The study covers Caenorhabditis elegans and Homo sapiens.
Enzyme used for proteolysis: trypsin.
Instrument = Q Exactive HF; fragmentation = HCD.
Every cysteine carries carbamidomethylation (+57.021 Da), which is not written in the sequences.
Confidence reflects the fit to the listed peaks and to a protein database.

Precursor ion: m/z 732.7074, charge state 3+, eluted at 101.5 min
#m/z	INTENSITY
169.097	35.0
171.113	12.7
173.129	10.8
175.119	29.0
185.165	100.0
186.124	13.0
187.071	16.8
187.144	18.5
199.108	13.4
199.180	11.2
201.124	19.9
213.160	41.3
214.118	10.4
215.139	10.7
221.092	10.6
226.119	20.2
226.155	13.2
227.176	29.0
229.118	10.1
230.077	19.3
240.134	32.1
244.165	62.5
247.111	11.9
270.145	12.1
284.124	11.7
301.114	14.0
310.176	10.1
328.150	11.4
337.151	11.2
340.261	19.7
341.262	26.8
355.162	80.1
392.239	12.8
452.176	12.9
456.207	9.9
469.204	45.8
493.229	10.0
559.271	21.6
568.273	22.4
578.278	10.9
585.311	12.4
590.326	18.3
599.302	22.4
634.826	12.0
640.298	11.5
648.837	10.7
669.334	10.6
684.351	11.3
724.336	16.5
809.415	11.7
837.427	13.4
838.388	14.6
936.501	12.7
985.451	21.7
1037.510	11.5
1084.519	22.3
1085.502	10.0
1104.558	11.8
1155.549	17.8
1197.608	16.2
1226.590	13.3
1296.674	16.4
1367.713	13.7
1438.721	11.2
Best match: VISGSQQHVNFVAATPAADNVA, 80%; or something else, 20%
Explained peaks: y2-H2O = 171.113 | a2 = 185.165 | b2 = 213.160 | int(PAA) = 240.134 | int(ATP) = 270.145 | int(ADN) = 301.114 | int(PAAD) = 355.162 | int(PAADN) = 469.204 | int(PAADNV) = 568.273 | b11++ = 599.302 | y7-NH3 = 640.298 | b12++ = 648.837 | b13++ = 684.351 | b8 = 837.427 | b9 = 936.501 | b11 = 1197.608 | b12 = 1296.674 | b13 = 1367.713 | b14 = 1438.721